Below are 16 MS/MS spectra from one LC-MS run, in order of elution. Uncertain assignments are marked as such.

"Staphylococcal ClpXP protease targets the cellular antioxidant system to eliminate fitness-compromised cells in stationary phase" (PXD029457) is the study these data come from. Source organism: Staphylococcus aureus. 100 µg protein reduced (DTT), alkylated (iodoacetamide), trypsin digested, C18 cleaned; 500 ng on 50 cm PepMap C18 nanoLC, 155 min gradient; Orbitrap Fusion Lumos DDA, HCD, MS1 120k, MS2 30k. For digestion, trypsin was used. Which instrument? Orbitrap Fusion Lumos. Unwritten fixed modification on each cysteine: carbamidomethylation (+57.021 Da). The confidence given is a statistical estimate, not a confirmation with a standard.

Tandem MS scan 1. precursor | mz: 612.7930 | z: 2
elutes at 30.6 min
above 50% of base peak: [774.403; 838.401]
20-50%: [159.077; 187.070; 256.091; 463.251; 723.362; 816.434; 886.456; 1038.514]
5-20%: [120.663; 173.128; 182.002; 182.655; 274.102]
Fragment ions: 463.251 -> y5, 723.362 -> y7, 838.401 -> y8, 1038.514 -> y10, 187.070 -> b2, 274.102 -> b3, 256.091 -> b3-18, 159.077 -> a2
Best hit: DASIDM(ox)LGTASK, probability 90%

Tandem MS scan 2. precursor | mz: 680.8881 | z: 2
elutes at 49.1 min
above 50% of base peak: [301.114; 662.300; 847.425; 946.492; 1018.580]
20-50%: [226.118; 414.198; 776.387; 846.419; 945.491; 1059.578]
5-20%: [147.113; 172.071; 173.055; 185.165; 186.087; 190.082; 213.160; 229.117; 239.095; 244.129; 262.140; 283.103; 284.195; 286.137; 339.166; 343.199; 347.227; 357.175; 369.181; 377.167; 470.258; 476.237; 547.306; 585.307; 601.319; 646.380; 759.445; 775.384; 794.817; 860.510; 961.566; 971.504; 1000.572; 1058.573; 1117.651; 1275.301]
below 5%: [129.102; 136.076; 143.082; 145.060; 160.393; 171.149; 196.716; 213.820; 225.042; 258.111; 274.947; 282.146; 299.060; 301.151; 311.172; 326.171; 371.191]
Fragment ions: 147.113 -> y1, 347.227 -> y3, 547.306 -> y5, 646.380 -> y6, 860.510 -> y8, 961.566 -> y9, 1018.580 -> y10, 1117.651 -> y11, 145.060 -> b2, 244.129 -> b3, 343.199 -> b4, 129.102 -> y1-18, 1000.572 -> y10-18, 226.118 -> b3-18
Best hit: GSVVGTTLVAETVK, probability 99%
Probably co-isolated: DGQIVAIGEVDDK (2+), giving 173.055 -> b2, 262.140 -> y2, 301.114 -> b3, 377.167 -> y3, 414.198 -> b4, 476.237 -> y4, 662.300 -> y6, 775.384 -> y7, 846.419 -> y8, 945.491 -> y9, 1058.573 -> y10

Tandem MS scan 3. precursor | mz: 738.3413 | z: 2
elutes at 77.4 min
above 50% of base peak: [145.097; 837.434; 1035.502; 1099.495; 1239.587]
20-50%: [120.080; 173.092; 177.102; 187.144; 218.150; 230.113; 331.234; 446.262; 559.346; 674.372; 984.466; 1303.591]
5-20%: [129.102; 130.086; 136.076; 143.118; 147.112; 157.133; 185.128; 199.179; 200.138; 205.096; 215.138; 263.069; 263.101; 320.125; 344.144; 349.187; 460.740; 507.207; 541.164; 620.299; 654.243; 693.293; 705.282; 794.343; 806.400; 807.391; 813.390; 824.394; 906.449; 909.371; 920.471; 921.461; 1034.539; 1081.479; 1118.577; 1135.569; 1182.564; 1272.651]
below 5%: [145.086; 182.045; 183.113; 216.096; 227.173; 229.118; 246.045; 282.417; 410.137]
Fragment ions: 147.112 -> y1, 218.150 -> y2, 331.234 -> y3, 446.262 -> y4, 559.346 -> y5, 674.372 -> y6, 837.434 -> y7, 984.466 -> y8, 1099.495 -> y9, 1303.591 -> y11, 173.092 -> b2, 230.113 -> b3, 129.102 -> y1-18, 130.086 -> y1-17, 200.138 -> y2-18, 920.471 -> y8-64, 1035.502 -> y9-64, 1081.479 -> y9-18, 1182.564 -> y10-64, 1239.587 -> y11-64, 145.097 -> a2, 157.133 -> int(LA-28), 177.102 -> int(GF-28), 185.128 -> int(LA), 205.096 -> int(GF), 229.118 -> int(DL), 263.069 -> int(DM(ox)), 263.101 -> int(FD), 320.125 -> int(GFD), 344.144 -> int(DLD), 410.137 -> int(FDM(ox)), 507.207 -> int(YDLD), 541.164 -> int(DM(ox)YD), 120.080 -> imm F, 136.076 -> imm Y
Best hit: TAGFDM(ox)YDLDLAK, probability 99%

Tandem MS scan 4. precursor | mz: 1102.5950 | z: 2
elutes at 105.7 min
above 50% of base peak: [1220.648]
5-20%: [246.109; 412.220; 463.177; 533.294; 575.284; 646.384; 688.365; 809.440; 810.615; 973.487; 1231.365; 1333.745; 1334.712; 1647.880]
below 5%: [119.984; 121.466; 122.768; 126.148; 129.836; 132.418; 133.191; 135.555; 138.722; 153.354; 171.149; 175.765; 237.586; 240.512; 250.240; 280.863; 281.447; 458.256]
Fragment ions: 533.294 -> y5, 646.384 -> y6, 809.440 -> y7, 1220.648 -> y11, 1333.745 -> y12, 1647.880 -> y15, 458.256 -> y4-18, 171.149 -> a2, 246.109 -> int(TSG), 412.220 -> int(LPSN), 575.284 -> int(PSNLY), 688.365 -> int(PSNLYI)
Best hit: VVTSGLADQLPSNLYIGEVTK, probability 90%

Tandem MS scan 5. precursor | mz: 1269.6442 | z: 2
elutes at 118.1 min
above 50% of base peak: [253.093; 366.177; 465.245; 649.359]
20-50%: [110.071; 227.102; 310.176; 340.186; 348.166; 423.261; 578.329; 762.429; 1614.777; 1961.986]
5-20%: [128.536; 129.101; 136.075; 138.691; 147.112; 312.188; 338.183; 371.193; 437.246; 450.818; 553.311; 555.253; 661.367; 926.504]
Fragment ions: 147.112 -> y1, 310.176 -> y2, 423.261 -> y3, 649.359 -> y5, 253.093 -> b2, 366.177 -> b3, 465.245 -> b4, 578.329 -> b5, 129.101 -> y1-18, 348.166 -> b3-18, 661.367 -> b6-18, 338.183 -> a3, 227.102 -> int(PE), 340.186 -> int(LPE), 110.071 -> imm H, 136.075 -> imm Y
Best hit: HDIVITTGGVSVGDFDYLPEIYK, probability 90%

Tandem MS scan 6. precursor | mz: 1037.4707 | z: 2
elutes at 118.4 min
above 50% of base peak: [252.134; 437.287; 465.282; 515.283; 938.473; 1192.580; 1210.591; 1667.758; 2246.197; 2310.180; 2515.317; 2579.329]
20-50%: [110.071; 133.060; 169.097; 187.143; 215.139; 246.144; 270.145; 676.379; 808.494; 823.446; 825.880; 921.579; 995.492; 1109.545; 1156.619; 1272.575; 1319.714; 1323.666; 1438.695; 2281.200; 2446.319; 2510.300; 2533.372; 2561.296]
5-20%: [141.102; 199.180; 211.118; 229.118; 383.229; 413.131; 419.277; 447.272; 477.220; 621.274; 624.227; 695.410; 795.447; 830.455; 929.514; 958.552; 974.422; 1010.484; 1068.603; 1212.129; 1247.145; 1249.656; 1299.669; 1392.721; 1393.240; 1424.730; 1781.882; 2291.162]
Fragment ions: 621.274 -> y5, 1010.484 -> y8, 1272.575 -> y10
Best hit: M(ox)AQNLDIFDFELTEEDK, probability 60% or something else, probability 40%

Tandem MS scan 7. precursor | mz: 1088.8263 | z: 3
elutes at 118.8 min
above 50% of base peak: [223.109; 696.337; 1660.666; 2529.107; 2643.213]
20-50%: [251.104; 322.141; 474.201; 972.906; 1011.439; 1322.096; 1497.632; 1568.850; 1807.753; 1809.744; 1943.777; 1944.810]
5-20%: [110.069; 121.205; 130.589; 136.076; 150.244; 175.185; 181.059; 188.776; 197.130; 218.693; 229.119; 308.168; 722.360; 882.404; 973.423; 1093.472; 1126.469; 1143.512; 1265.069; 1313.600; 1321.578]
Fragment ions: 696.337 -> y5, 882.404 -> y7, 1011.439 -> y8, 1126.469 -> y9, 1497.632 -> y12, 1660.666 -> y13, 1807.753 -> y14, 1944.810 -> y15, 972.906 -> y15^2, 1093.472 -> y18^2, 2529.107 -> y21, 1265.069 -> y21^2, 1321.578 -> y22^2, 251.104 -> b2, 322.141 -> b3, 223.109 -> a2, 229.119 -> int(ID), 110.069 -> imm H, 136.076 -> imm Y
Best hit: SYASTIIDEVAGIHFYNEQDEADYQTER, probability 90%

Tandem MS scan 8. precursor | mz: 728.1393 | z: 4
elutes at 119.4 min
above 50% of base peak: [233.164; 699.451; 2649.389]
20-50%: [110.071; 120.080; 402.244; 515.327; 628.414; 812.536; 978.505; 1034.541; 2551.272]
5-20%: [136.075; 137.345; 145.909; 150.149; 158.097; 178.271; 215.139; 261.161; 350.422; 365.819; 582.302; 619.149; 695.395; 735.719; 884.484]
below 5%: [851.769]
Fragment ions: 402.244 -> y4, 515.327 -> y5, 628.414 -> y6, 699.451 -> y7, 812.536 -> y8, 1034.541 -> y18^2, 735.719 -> y19^3, 2649.389 -> y23, 261.161 -> b2, 233.164 -> a2, 582.302 -> int(PSIFH), 110.071 -> imm H, 120.080 -> imm F, 136.075 -> imm Y
Best hit: LFPSIFHLYQQDNLDEHIAIIGIGR, probability 90%

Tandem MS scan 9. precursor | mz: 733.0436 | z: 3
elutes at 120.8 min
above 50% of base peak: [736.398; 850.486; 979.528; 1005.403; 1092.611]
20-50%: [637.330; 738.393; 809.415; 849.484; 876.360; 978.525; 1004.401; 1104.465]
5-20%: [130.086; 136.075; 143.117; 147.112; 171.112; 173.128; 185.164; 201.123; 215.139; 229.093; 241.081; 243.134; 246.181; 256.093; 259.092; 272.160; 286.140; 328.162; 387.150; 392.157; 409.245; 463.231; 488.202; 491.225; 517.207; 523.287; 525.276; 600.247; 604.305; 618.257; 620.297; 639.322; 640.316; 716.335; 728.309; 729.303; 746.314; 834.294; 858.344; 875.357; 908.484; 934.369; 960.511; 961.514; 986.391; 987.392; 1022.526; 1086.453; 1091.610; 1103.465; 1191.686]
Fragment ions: 147.112 -> y1, 809.415 -> y8, 908.484 -> y9, 1022.526 -> y10, 201.123 -> b2, 272.160 -> b3, 130.086 -> y1-17, 173.128 -> a2, 136.075 -> imm Y
Best hit: SIALQLAEEGYNVAVNYAGSK, probability 90%
Probably co-isolated: AVDCATQEEVIELVNNYVK (3+), giving 171.112 -> b2, 246.181 -> y2, 286.140 -> b3, 409.245 -> y3, 517.207 -> b5, 523.287 -> y4, 618.257 -> b6, 637.330 -> y5, 736.398 -> y6, 746.314 -> b7, 849.484 -> y7, 875.357 -> b8, 978.525 -> y8, 1004.401 -> b9, 1091.610 -> y9, 1103.465 -> b10

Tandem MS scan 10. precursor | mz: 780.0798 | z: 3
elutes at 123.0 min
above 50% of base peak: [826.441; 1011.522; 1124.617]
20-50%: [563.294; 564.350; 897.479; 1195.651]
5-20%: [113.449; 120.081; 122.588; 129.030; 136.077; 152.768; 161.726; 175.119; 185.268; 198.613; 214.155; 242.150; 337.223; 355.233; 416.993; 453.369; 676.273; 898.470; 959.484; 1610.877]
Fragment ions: 175.119 -> y1, 564.350 -> y4, 826.441 -> y6, 897.479 -> y7, 1011.522 -> y8, 1124.617 -> y9, 1195.651 -> y10, 242.150 -> b2, 355.233 -> b3, 337.223 -> b3-18, 214.155 -> a2, 120.081 -> imm F, 136.077 -> imm Y
Best hit: QIIISM(ox)GAGANAALNAFDYIIR, probability 90%

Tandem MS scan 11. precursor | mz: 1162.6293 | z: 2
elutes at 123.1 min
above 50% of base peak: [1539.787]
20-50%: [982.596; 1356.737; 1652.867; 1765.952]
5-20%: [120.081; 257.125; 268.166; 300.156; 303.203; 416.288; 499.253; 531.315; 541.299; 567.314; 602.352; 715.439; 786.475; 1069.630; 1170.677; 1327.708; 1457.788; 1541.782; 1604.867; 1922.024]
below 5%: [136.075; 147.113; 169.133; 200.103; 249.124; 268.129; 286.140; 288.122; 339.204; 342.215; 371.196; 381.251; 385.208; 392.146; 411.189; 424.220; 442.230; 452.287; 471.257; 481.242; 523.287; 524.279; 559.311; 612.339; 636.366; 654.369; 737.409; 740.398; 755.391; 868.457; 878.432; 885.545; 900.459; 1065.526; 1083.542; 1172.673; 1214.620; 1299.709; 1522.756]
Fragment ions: 900.459 -> y7, 1214.620 -> y10, 1327.708 -> y11, 1539.787 -> y13, 1652.867 -> y14, 1765.952 -> y15, 559.311 -> b6, 342.215 -> y3-17, 1522.756 -> y13-17, 286.140 -> b3-18, 385.208 -> b4-18, 442.230 -> b5-18, 541.299 -> b6-18, 531.315 -> a6, 136.075 -> imm Y
Best hit: TTTVGVIIPDISNIYYSQLAR, probability 90%

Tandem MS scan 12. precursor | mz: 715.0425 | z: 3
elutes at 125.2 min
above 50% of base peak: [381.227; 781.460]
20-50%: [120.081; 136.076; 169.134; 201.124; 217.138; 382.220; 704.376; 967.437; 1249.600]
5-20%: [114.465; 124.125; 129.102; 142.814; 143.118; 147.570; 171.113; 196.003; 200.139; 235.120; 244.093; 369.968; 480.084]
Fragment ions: 381.227 -> y3, 781.460 -> y7, 1249.600 -> b11, 129.102 -> y1-18, 382.220 -> y7-18^2, 217.138 -> a2, 201.124 -> int(VT), 235.120 -> int(PH), 244.093 -> int(NE), 120.081 -> imm F
Best hit: IMGFDEVTLNEISSLIPHK, probability 60% or something else, probability 40%

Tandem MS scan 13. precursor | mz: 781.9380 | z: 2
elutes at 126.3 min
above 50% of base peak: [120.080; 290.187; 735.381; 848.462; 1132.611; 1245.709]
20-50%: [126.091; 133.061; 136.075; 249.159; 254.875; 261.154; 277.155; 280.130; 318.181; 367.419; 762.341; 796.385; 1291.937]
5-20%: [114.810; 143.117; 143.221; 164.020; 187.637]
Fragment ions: 1132.611 -> y9, 1245.709 -> y10, 318.181 -> b3, 290.187 -> a3, 120.080 -> imm F, 136.075 -> imm Y
Best hit: FGLIDITSLKHYR, probability 60% or something else, probability 40%

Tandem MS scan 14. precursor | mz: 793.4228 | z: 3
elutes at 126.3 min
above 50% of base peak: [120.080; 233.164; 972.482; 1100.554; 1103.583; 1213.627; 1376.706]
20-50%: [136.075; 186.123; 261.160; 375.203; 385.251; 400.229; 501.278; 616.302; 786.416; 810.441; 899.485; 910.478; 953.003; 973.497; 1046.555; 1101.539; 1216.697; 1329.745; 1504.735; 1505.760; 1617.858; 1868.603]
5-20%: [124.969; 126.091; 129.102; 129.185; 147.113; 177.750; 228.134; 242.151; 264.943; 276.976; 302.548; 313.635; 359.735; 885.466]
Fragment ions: 385.251 -> y3, 885.466 -> y7, 972.482 -> y8, 1100.554 -> y9, 1213.627 -> y10, 1376.706 -> y11, 1504.735 -> y12, 1617.858 -> y13, 953.003 -> y16^2, 261.160 -> b2, 375.203 -> b3, 233.164 -> a2, 228.134 -> int(LN), 242.151 -> int(IQ), 120.080 -> imm F, 136.075 -> imm Y
Best hit: FLNVSSLIQYIQSAYHEPLR, probability 99%

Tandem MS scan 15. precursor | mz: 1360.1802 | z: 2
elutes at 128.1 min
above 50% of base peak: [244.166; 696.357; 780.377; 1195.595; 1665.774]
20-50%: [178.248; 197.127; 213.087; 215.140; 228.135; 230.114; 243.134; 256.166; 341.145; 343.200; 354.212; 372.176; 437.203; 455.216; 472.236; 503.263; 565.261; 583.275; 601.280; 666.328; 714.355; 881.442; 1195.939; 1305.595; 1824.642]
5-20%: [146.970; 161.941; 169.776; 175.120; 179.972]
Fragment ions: 244.166 -> y2, 503.263 -> y4, 666.328 -> y5, 780.377 -> y6, 1665.774 -> y14, 243.134 -> b2, 372.176 -> b3, 601.280 -> b5, 714.355 -> b6, 354.212 -> y3-18, 1305.595 -> y11-17, 455.216 -> b4-18, 583.275 -> b5-18, 696.357 -> b6-18, 215.140 -> a2, 228.135 -> int(IN), 230.114 -> int(TQ), 472.236 -> int(LETQ)
Best hit: ELETQIINIDEVQAEITNYMQPK, probability 90%

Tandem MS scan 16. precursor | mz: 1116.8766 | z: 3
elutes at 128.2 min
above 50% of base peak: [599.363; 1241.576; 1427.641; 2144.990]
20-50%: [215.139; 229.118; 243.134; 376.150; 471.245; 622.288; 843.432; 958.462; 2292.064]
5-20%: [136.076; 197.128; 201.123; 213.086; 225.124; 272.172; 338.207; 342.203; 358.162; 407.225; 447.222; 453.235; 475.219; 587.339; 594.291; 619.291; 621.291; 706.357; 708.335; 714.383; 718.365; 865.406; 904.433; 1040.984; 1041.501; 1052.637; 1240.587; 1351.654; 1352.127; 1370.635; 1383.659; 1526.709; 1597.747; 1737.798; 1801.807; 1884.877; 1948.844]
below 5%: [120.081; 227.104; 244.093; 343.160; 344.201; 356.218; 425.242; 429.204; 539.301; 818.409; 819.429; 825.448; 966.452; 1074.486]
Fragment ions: 272.172 -> y2, 599.363 -> y6, 1240.587 -> y12, 243.134 -> b2, 356.218 -> b3, 471.245 -> b4, 225.124 -> b2-18, 338.207 -> b3-18, 453.235 -> b4-18, 215.139 -> a2, 342.203 -> int(ILD), 376.150 -> int(PDY), 475.219 -> int(PDYV), 619.291 -> int(PVFGM(ox)A), 622.288 -> int(PDYVF), 120.081 -> imm F, 136.076 -> imm Y
Best hit: EILDLPDYVFPVFGM(ox)AVGEPADDENGAAKPR, probability 60% or something else, probability 40%